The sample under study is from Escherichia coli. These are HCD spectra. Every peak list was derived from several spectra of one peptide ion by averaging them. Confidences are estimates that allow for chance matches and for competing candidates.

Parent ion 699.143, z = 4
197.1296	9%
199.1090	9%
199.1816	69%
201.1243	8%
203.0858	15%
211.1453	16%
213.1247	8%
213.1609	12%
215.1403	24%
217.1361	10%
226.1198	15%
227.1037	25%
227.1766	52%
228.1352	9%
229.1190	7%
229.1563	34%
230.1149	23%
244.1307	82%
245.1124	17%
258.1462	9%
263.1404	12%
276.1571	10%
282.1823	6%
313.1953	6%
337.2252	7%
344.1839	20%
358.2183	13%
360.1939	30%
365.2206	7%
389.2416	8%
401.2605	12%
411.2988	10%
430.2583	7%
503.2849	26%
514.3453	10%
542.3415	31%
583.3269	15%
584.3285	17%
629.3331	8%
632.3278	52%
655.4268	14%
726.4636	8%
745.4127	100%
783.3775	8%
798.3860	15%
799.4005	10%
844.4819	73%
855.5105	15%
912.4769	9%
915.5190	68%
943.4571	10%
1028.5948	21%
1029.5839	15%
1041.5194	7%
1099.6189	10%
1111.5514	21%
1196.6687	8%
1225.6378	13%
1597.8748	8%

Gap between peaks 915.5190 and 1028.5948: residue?
A difference of 113.0758 is observed; it matches leucine or isoleucine (L/I), residue mass 113.0841.

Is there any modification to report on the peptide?
No modifications to list.

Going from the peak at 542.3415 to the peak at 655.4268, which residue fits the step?
The gap amounts to 113.0853; the matching residue is leucine or isoleucine (L/I) at residue mass 113.0841.

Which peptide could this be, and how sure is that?
LLMALIAELKPEMSGPALAVIENLEK (99%)

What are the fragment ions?
* 745.4127 = y6
* 844.4819 = y7
* 199.1816 = a2
* 915.5190 = y8
* 227.1766 = b2
* 632.3278 = y5
* 542.3415 = b5
* 503.2849 = y4
* 227.1037 = PE internal
* 1028.5948 = y9
* 203.0858 = MA internal
* 855.5105 = b8
* 1029.5839 = y9+i
* 226.1198 = GPA internal
* 655.4268 = b6
* 358.2183 = b3
* 213.1609 = VI internal
* 514.3453 = a5
* 276.1571 = y2
* 228.1352 = NL internal
* 199.1090 = PE-CO internal
* 258.1462 = y2-H2O
* 389.2416 = y3
* 1597.8748 = b15
* 726.4636 = b7
* 282.1823 = PAL internal

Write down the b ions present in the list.
b2, b3, b5, b6, b7, b8 and b15.

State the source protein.
Protein FdhE (fdhE, P13024), residues 106 to 131.

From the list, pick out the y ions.
y2, y3, y4, y5, y6, y7, y8 and y9.